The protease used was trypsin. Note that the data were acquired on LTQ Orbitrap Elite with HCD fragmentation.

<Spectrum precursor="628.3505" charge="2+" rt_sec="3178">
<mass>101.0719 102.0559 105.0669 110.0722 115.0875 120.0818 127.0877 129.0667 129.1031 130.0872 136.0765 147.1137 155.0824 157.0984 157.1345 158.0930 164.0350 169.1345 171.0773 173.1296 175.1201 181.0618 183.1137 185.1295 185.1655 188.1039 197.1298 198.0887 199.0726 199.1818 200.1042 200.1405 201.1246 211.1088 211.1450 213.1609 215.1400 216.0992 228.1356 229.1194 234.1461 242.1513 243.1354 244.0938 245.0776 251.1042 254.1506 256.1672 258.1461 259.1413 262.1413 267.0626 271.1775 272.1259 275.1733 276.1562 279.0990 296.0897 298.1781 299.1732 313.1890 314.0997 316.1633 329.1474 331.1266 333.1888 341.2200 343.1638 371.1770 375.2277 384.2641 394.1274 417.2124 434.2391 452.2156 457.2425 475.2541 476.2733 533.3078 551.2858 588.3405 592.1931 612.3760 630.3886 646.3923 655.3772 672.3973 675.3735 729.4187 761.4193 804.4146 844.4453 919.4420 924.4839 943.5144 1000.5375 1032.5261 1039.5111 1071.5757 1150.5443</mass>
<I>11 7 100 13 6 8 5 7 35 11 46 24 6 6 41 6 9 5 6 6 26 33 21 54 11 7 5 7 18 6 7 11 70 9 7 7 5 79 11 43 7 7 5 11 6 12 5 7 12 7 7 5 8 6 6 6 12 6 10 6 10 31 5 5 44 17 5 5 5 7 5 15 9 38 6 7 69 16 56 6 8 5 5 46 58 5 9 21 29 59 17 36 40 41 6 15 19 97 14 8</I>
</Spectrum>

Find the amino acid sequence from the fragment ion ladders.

The uncharged mass of the precursor at m/z 628.3505 (2+) is 1254.686 Da.

The y series goes from the C-terminus, and its starting value is water plus a proton (19.018):
y1 147.1137: +128.0959 = K
y2 276.1562: +129.0425 = E
y3 375.2277: +99.0715 = V
y4 476.2733: +101.0456 = T
y6 672.3973: +196.1240 = a gap that fits P + V (order open)
y7 729.4187: +57.0214 = G
y8 844.4453: +115.0266 = D
y9 943.5144: +99.0691 = V
y10 1000.5375: +57.0231 = G
y11 1071.5757: +71.0382 = A
Final y -> MH+: 184.12 = a gap that fits A + L/I (order open)

For the b series, read from the N-terminus and start from a proton (1.007):
b2 185.1295: +184.1222 = a gap that fits A + L/I (order open)
b3 256.1672: +71.0377 = A
b4 313.1890: +57.0218 = G

So far the sequence reads {184.1222}AGVDG{196.1240}TVEK, with masses in place of the unread parts.

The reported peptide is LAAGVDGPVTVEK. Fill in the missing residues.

184.1222: LA, 184.121 by calculation
196.1240: PV, 196.121 by calculation
The peptide's calculated mass is 1254.682 Da.

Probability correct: 0.99
Peak labels: 147.1137 -> y1; 276.1562 -> y2; 375.2277 -> y3; 476.2733 -> y4; 672.3973 -> y6; 729.4187 -> y7; 844.4453 -> y8; 943.5144 -> y9; 1000.5375 -> y10; 1071.5757 -> y11; 185.1295 -> b2; 256.1672 -> b3; 313.1890 -> b4; 129.1031 -> y1-H2O; 130.0872 -> y1-NH3; 258.1461 -> y2-H2O; 157.1345 -> a2; 102.0559 -> imm(E)
Apparently also in the isolation window: SQDYDIVTGTR (2+, m/z 627.80): 175.1201 -> y1; 216.0992 -> b2; 331.1266 -> b3; 333.1888 -> y3; 434.2391 -> y4; 533.3078 -> y5; 646.3923 -> y6; 761.4193 -> y7; 924.4839 -> y8; 1039.5111 -> y9